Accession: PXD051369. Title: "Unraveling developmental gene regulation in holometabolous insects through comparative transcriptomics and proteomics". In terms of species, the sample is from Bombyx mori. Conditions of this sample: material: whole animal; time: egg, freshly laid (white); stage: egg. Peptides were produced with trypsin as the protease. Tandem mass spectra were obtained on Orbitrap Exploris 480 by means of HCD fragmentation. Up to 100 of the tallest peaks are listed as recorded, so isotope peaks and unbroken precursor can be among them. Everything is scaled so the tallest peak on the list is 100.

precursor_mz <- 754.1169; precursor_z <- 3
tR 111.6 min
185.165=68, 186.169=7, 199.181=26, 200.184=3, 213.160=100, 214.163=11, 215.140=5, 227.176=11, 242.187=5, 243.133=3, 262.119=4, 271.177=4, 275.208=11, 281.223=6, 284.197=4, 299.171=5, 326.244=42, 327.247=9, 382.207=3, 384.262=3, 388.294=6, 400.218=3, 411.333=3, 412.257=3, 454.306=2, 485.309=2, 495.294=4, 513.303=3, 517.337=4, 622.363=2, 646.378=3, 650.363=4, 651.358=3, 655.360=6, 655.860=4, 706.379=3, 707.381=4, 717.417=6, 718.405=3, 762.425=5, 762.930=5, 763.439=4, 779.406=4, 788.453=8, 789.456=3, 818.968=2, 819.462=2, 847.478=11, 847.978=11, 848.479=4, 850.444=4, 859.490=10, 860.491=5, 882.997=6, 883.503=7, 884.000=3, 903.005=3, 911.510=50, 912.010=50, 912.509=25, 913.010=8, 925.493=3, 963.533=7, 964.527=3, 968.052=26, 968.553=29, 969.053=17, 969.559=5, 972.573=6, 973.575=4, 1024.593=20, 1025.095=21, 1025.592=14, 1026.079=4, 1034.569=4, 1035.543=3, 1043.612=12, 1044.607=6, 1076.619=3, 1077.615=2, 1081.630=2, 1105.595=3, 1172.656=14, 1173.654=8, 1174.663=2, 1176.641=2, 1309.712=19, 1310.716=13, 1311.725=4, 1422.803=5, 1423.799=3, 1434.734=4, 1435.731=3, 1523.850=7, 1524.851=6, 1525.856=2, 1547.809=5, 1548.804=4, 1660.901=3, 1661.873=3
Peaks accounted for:
275.208 y2
388.294 y3
517.337 y4
646.378 y5
717.417 y6
788.453 y7
859.490 y8
972.573 y9
1043.612 y10
1172.656 y11
1309.712 y12
655.360 y12(2+)
1422.803 y13
1523.850 y14
762.425 y14(2+)
818.968 y15(2+)
847.478 y16(2+)
882.997 y17(2+)
911.510 y18(2+)
968.052 y19(2+)
1024.593 y20(2+)
213.160 b2
326.244 b3
513.303 y10-18(2+)
185.165 a2
199.181 LL-28 internal
215.140 IT internal
227.176 LL internal
242.187 LK internal
243.133 EL internal
284.197 LIG internal
299.171 IGAG internal
186.169 a2+i
200.184 LL-28 internal+i
214.163 b2+i
327.247 b3+i
655.860 y12(2+)+i
762.930 y14(2+)+i
789.456 y7+i
847.978 y16(2+)+i
848.479 y16(2+)+2i
860.491 y8+i
883.503 y17(2+)+i
884.000 y17(2+)+2i
912.010 y18(2+)+i
912.509 y18(2+)+2i
913.010 y18(2+)+3i
968.553 y19(2+)+i
969.053 y19(2+)+2i
969.559 y19(2+)+3i
973.575 y9+i
1025.095 y20(2+)+i
1025.592 y20(2+)+2i
1044.607 y10+i
1173.654 y11+i
1174.663 y11+2i
1310.716 y12+i
1311.725 y12+2i
1423.799 y13+i
1524.851 y14+i
1525.856 y14+2i
Hits:
1. VLLIGAGITLHEALAAAEELKK	high
Chemical formula: C103H178N26O30 | Error: +3.8 ppm | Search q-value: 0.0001 | From protein: transketolase (692848, Q2F645) | Protein's organism: Bombyx mori | Order taken from the database: V1-L2